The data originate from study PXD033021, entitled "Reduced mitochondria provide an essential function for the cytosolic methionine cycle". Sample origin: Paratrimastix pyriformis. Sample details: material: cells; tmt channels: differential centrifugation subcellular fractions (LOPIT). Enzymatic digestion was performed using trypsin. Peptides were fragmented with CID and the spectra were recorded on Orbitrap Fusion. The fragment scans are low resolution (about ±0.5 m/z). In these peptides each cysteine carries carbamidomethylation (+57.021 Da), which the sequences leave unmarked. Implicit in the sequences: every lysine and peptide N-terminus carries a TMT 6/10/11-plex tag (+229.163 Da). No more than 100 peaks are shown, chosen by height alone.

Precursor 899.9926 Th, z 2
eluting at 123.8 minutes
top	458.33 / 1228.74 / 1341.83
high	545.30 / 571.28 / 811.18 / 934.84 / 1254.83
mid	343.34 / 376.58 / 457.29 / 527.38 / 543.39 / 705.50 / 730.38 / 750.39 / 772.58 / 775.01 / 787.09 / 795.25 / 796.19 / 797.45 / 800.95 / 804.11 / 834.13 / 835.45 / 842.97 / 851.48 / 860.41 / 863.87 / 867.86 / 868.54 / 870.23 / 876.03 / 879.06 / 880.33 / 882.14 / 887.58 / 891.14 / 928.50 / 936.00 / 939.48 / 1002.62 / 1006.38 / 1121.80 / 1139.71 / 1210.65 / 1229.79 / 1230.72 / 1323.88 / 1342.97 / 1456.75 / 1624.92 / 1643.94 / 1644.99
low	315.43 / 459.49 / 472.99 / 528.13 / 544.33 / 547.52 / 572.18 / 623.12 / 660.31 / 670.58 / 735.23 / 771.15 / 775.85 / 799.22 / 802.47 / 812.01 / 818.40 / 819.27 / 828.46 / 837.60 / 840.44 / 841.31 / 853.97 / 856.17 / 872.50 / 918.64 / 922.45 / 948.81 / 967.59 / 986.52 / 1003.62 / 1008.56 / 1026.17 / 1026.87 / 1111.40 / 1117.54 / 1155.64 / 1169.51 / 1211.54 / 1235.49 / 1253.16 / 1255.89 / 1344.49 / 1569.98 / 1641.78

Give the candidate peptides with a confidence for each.
1. LDIPEAASIDQLER (confidence 99%)

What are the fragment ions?
315.43: a1
343.34: b1
458.33: b2
459.49: b2 M+1
527.38: y4-H2O
543.39: a3
545.30: y4
571.28: b3
572.18: b3 M+1
660.31: y5
797.45: b5
860.41: y7
868.54: b6
891.14: parent-H2O^2
939.48: b7
1002.62: y9
1003.62: y9 M+1
1008.56: b8-H2O
1121.80: b9-H2O
1139.71: b9
1210.65: y11-H2O
1228.74: y11
1229.79: y11 M+1
1254.83: b10
1255.89: b10 M+1
1323.88: y12-H2O
1341.83: y12
1342.97: y12 M+1
1456.75: y13
1624.92: b13

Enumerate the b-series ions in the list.
b1, b2, b3, b5, b6, b7, b9, b10 and b13.

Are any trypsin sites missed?
No.

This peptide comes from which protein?
F-box domain-containing protein (PAPYR_3918, A0ABQ8UKY1), residues 658 to 671.

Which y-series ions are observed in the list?
y4, y5, y7, y9, y11, y12 and y13.